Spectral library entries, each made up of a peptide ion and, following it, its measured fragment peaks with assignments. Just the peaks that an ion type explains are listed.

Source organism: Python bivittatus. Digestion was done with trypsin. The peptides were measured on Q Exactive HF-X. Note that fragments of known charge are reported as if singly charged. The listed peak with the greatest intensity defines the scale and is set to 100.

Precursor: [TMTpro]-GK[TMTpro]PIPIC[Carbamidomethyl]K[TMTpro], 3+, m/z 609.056
"821.488","100"(y4) "1004.674","66"(b4)
"976.680","57"(a4) "611.351","42"(y2)
"794.538","42"(b2) "305.214","32"(cleaved tag)
"451.320","30"(y1) "1031.624","23"(y6)
"766.543","16"(a2) "1214.813","9"(b6)
"724.436","9"(y3) "891.592","8"(b3)
"362.236","7"(b1)
Confidence in the match: near certain, 99%

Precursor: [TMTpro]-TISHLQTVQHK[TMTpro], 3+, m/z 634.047
"743.437","100"(b4) "1067.617","81"(b7-H2O)
"588.379","80"(y2) "451.320","64"(y1)
"110.072","61"(imm H) "984.580","54"(b6)
"606.378","43"(b3) "856.521","42"(b5)
"699.410","36"(y3-NH3) "725.426","28"(b4-H2O)
"715.441","27"(a4) "916.553","23"(y5)
"1085.627","22"(b7) "305.214","20"(cleaved tag)
"815.506","16"(y4) "1166.687","15"(b8-H2O)
"519.346","14"(b2) "1312.754","14"(b9)
"1027.583","13"(y6-NH3) "698.428","12"(y3-H2O)
"406.262","11"(b1) "1184.696","11"(b8)
"828.526","10"(a5) "1044.611","8"(y6)
"956.585","8"(a6) "1294.750","7"(y8)
"1156.698","7"(a8) "1057.631","5"(a7)
Confidence in the match: near certain, 99%

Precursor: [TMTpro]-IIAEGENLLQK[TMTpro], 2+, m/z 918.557
"1836.112","100"(parent) "418.299","57"(b1)
"451.320","55"(y1) "305.214","39"(cleaved tag)
"531.383","29"(b2) "579.379","24"(y2)
"1144.656","22"(b8) "390.304","22"(a1)
"692.463","21"(y3) "1031.569","19"(b7)
"731.463","19"(b4) "1105.653","18"(y7)
"1257.740","18"(b9) "602.420","17"(b3)
"1305.734","15"(y9) "1418.820","14"(y10)
"1385.800","10"(b10) "1234.697","10"(y8)
"805.547","8"(y4) "760.491","8"(a5)
"562.352","7"(y2-NH3) "703.468","7"(a4)
"788.483","5"(b5) "1116.658","4"(a8)
"561.370","3"(y2-H2O)
Confidence in the match: near certain, 99%